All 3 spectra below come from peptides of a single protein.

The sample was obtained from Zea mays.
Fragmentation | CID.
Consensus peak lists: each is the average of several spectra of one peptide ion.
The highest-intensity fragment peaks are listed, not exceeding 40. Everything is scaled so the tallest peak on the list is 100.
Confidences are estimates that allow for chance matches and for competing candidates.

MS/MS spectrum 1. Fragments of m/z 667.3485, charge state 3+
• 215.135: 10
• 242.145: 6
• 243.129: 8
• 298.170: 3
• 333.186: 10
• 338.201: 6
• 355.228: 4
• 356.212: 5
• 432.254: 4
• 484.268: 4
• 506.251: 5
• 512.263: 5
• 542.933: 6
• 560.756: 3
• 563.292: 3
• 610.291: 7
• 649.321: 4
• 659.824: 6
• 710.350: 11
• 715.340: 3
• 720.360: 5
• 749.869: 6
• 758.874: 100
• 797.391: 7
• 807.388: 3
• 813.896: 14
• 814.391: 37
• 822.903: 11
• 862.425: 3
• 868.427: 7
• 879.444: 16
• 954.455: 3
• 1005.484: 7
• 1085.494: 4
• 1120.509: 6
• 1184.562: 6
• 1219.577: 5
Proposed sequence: EIIQPTVVDHASFMVWK
Estimated probability: 0.99
Assignments: a2 at 215.135, int(IQ) at 242.145, b2 at 243.129, int(PTV) at 298.170, y2 at 333.186, b3-H2O at 338.201, int(IIQ) at 355.228, b3 at 356.212, y3 at 432.254, b4 at 484.268, int(PTVVD) at 512.263, y9++ at 560.756, y4 at 563.292, y10++ at 610.291, int(PTVVDH) at 649.321, y11++ at 659.824, y13-H2O++ at 749.869, y13++ at 758.874, y6 at 797.391, y14-H2O++ at 813.896, y14-NH3++ at 814.391, y14++ at 822.903, y7 at 868.427, y15++ at 879.444, y8 at 1005.484, y9 at 1120.509, y10 at 1219.577

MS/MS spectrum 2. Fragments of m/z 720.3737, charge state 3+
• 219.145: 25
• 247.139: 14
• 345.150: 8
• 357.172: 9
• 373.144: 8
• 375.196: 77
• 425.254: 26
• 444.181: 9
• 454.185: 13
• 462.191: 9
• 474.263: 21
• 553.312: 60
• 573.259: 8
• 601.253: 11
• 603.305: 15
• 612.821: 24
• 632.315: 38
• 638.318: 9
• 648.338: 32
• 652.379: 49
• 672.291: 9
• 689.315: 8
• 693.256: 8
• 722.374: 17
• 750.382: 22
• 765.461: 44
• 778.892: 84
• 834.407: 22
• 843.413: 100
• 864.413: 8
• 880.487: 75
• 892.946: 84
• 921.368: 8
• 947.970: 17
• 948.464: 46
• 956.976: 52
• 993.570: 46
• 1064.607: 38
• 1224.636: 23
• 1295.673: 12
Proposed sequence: FVQVEGGFAC(+57.02)ALDLVQHIR
Estimated probability: 0.99
Assignments: a2 at 219.145, b2 at 247.139, int(C(+57.02)AL) at 345.150, int(QVE) at 357.172, b3 at 375.196, y3 at 425.254, b4 at 474.263, y4 at 553.312, b5 at 603.305, y10++ at 612.821, y17+++ at 638.318, y11++ at 648.338, y5 at 652.379, y13++ at 750.382, y6 at 765.461, y14++ at 778.892, y15-H2O++ at 834.407, y15++ at 843.413, b8 at 864.413, y7 at 880.487, y16++ at 892.946, y17-H2O++ at 947.970, y17-NH3++ at 948.464, y17++ at 956.976, y8 at 993.570, y9 at 1064.607, y10 at 1224.636, y11 at 1295.673

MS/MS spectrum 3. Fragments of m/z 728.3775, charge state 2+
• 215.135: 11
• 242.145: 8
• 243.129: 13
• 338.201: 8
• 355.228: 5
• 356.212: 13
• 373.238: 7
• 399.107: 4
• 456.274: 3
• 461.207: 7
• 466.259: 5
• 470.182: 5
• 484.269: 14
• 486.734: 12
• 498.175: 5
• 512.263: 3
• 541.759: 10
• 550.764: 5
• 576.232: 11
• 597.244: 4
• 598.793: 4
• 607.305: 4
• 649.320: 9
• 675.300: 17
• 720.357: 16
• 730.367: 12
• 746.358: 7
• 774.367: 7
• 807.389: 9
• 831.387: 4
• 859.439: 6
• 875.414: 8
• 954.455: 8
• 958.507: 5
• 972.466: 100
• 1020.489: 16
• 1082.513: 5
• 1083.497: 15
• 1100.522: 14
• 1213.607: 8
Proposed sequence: EIIQPTVVDHASF
Estimated probability: 0.99
Assignments: a2 at 215.135, int(IQ) at 242.145, b2 at 243.129, b3-H2O at 338.201, int(IIQ) at 355.228, b3 at 356.212, a4 at 456.274, y4 at 461.207, b4-H2O at 466.259, b4 at 484.269, y9++ at 486.734, int(PTVVD) at 512.263, y10-H2O++ at 541.759, y10++ at 550.764, y5 at 576.232, y11-NH3++ at 598.793, y11++ at 607.305, int(PTVVDH) at 649.320, y6 at 675.300, y7 at 774.367, y8 at 875.414, y9-H2O at 954.455, y9 at 972.466, y10-H2O at 1082.513, y10-NH3 at 1083.497, y10 at 1100.522, y11 at 1213.607

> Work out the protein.
Methylenetetrahydrofolate reductase (NADH) 1 (Q9SE94).

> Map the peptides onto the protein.
FVQVEGGFACALDLVQHIR (121-139), EIIQPTVVDHASF (524-536), EIIQPTVVDHASFMVWK (524-540).

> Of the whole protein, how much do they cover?
Covered residues: 36/593 (6%).